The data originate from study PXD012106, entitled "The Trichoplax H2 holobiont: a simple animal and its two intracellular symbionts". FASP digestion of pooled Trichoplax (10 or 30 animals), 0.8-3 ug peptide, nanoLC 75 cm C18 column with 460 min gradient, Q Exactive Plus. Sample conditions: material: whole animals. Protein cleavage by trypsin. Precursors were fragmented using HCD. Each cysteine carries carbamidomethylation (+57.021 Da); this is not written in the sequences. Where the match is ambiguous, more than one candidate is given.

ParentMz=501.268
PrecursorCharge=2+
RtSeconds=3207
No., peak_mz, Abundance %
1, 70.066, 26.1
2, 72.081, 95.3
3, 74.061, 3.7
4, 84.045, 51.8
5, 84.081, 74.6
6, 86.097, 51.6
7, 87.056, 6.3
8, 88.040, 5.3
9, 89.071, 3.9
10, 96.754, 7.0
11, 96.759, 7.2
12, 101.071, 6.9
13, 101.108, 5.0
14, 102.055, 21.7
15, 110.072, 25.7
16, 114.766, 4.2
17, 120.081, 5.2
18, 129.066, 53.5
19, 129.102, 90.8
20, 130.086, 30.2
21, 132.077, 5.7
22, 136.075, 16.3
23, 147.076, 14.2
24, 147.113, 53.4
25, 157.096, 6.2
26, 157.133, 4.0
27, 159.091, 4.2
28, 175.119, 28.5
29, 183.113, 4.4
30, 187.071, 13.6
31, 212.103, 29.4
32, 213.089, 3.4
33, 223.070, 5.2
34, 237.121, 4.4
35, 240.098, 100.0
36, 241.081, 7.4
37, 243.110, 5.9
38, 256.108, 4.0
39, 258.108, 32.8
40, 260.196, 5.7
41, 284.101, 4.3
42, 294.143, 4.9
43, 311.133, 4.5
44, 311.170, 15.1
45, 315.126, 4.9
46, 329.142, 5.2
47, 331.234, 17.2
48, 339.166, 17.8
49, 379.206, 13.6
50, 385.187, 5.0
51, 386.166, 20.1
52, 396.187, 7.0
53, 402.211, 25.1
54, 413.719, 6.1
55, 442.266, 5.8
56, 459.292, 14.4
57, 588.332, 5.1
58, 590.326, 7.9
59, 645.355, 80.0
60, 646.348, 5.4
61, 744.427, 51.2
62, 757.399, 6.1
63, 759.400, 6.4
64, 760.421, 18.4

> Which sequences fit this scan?
EQVGEQAIK
Certainty: secure, 99%

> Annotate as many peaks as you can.
immonium V: 72.081
immonium E-18: 84.045
immonium K-17: 84.081
immonium L/I: 86.097
immonium Q: 101.071
immonium K: 101.108
a1: 102.055
y1-18: 129.102
y1-17: 130.086
y1: 147.113
int(VG): 157.096
int(GE): 187.071
b2-18: 240.098
b2-17: 241.081
b2: 258.108
y2: 260.196
int(EQA-18): 311.133
int(EQA): 329.142
y3: 331.234
b3-18: 339.166
int(GEQA): 386.166
b4-18: 396.187
y4-17: 442.266
y4: 459.292
y5: 588.332
y6: 645.355
y7: 744.427